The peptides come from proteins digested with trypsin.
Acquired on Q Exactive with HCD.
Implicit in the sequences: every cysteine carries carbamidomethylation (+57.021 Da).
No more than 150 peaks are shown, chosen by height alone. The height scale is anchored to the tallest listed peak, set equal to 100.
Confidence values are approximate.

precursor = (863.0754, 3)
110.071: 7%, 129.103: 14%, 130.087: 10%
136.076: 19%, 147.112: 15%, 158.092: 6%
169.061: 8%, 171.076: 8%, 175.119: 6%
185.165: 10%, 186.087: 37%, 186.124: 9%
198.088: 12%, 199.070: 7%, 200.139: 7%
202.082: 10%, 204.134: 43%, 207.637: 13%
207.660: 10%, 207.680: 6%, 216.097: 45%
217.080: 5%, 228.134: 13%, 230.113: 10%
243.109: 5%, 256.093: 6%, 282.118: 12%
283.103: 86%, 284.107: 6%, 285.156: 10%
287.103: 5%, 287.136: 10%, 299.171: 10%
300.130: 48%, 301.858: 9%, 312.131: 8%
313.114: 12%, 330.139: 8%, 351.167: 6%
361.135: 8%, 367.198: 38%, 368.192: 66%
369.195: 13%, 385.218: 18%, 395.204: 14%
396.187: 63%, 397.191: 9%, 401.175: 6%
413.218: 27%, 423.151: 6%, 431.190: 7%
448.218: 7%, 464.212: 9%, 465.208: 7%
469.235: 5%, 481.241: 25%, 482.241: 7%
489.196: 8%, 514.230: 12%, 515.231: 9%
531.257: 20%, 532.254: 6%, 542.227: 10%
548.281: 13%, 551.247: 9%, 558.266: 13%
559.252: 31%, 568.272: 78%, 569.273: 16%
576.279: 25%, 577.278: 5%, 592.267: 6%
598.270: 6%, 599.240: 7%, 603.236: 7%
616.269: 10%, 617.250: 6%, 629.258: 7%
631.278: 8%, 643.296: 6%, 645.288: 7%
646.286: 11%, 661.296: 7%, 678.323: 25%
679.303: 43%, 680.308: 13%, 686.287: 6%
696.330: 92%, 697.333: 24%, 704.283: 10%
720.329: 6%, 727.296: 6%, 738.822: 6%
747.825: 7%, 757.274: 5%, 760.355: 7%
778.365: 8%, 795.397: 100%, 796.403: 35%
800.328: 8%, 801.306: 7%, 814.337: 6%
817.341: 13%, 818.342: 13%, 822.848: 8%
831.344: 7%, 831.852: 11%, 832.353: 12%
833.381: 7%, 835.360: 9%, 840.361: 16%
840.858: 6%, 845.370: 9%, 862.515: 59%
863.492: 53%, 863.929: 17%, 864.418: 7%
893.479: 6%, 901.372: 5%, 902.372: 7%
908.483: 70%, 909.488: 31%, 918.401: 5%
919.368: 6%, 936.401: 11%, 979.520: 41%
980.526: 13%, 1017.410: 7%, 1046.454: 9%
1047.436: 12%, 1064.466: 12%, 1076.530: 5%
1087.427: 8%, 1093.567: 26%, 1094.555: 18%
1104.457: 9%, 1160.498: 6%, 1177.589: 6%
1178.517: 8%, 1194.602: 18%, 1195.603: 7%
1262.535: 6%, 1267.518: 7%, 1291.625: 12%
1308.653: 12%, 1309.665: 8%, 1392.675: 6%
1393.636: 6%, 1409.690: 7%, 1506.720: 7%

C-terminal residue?
Residue: lysine (K).

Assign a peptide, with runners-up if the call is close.
- QGNLYSGDTQNTNTNALVQSNYGK: secure, 99%

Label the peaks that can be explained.
147.112 -> y1 +K, 204.134 -> y2 +G, 367.198 -> y3 +Y, 481.241 -> y4 +N, 568.272 -> y5 +S, 696.330 -> y6 +Q, 795.397 -> y7 +V, 908.483 -> y8 +L, 979.520 -> y9 +A, 1093.567 -> y10 +N, 1194.602 -> y11 +T, 1308.653 -> y12 +N, 1409.690 -> y13 +T, 186.087 -> b2 +QG, 300.130 -> b3 +N, 413.218 -> b4 +L, 576.279 -> b5 +Y, 720.329 -> b7 +SG, 835.360 -> b8 +D, 936.401 -> b9 +T, 1064.466 -> b10 +Q, 1178.517 -> b11 +N, 129.103 -> y1-H2O, 130.087 -> y1-NH3, 186.124 -> y2-H2O, 464.212 -> y4-NH3, 551.247 -> y5-NH3, 678.323 -> y6-H2O, 679.303 -> y6-NH3, 778.365 -> y7-NH3, 1076.530 -> y10-NH3, 1177.589 -> y11-NH3, 1291.625 -> y12-NH3, 1392.675 -> y13-NH3, 1506.720 -> y14-NH3, 169.061 -> b2-NH3, 282.118 -> b3-H2O, 283.103 -> b3-NH3, 395.204 -> b4-H2O, 396.187 -> b4-NH3, 558.266 -> b5-H2O, 559.252 -> b5-NH3, 646.286 -> b6-NH3, 817.341 -> b8-H2O, 918.401 -> b9-H2O, 919.368 -> b9-NH3, 1046.454 -> b10-H2O, 1047.436 -> b10-NH3, 1160.498 -> b11-H2O, 1262.535 -> b12-NH3, 158.092 -> a2, 385.218 -> a4, 548.281 -> a5, 198.088 -> NT-H2O internal, 199.070 -> DT-H2O internal, 200.139 -> NL-CO internal, 202.082 -> SN internal, 216.097 -> NT internal, 217.080 -> DT internal, 228.134 -> NL internal, 230.113 -> TQ internal, 243.109 -> QN internal, 285.156 -> GNL internal, 287.136 -> TNA internal, 299.171 -> NAL internal, 312.131 -> NTN-H2O internal, 330.139 -> NTN internal, 361.135 -> SGDT internal, 401.175 -> NTNA internal, 423.151 -> YSGD internal, 431.190 -> NTNT internal, 448.218 -> GNLY internal, 136.076 -> immonium Y, 284.107 -> b3-NH3 M+1, 397.191 -> b4-NH3 M+1, 482.241 -> y4 M+1, 569.273 -> y5 M+1, 577.278 -> b5 M+1, 680.308 -> y6-NH3 M+1, 697.333 -> y6 M+1, 796.403 -> y7 M+1, 818.342 -> b8-H2O M+1, 909.488 -> y8 M+1, 980.526 -> y9 M+1, 1195.603 -> y11 M+1, 1309.665 -> y12 M+1